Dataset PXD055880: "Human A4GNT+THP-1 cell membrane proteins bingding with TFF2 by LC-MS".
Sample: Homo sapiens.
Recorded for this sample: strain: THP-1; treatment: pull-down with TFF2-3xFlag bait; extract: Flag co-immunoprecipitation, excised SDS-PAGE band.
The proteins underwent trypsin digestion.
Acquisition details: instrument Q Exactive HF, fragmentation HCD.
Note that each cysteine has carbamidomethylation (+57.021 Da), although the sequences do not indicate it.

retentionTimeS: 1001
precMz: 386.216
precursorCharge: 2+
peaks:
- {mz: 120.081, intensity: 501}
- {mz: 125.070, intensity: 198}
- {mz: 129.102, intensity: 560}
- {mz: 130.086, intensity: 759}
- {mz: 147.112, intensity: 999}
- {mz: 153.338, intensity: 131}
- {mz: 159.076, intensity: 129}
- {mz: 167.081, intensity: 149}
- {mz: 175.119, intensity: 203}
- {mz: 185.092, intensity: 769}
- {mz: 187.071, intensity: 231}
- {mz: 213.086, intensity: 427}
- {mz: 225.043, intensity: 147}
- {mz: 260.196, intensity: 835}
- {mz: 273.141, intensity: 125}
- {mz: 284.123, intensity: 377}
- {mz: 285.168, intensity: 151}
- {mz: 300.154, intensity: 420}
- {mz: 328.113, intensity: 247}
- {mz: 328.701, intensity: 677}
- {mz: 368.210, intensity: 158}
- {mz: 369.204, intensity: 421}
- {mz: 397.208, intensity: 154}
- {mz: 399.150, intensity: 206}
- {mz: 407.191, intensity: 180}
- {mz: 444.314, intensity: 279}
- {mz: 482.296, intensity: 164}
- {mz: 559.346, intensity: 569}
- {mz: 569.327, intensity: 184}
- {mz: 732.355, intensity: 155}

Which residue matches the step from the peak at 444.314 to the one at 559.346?
Observed difference: 115.032. Matching residue: aspartate (D). Residue mass: 115.027.

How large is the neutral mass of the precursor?
770.417 Da, the result of (m/z minus 1.00728) times 2.

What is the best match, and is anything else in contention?
DPDALLK [98%]

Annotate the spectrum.
y1-H2O 129.10; y1-NH3 130.09; y1 147.11; int DA-CO 159.08; a2 185.09; int DA 187.07; b2 213.09; y2 260.20; int PDA 284.12; int DAL 300.15; b3 328.11; y6 2+ 328.70; int PDAL 397.21; b4 399.15; y4 444.31; y5 559.35

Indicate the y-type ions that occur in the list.
y1, y2, y4, y5 and y6.

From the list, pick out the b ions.
b2, b3 and b4.

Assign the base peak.
The annotation at m/z 147.112 is y1, which stands for the last residue (K), charge 1+.